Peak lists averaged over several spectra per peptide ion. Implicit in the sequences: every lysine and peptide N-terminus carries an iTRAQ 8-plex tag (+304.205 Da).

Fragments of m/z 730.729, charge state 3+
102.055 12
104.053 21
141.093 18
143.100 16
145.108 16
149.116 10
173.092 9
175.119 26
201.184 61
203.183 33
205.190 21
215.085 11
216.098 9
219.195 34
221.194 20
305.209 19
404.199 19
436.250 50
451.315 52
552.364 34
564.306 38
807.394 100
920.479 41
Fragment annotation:
* 451.32 = y1
* 552.36 = y2
* 436.25 = b1
* 564.31 = b2
* 807.39 = b4
* 920.48 = b5
* 173.09 = int(TA)
* 216.10 = int(TN)
* 102.06 = E immonium
* 104.05 = M immonium
* 305.21 = intact tag
Proposed sequence: MQNELMTATNSLTK (fairly high)
Molecular formula: C78[13C]14H160N24[15N]2O30S2 | Matched intensity: 57% | Bond coverage: 6 of 13

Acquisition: The sample comes from Arabidopsis thaliana. Peptide fragmentation: HCD.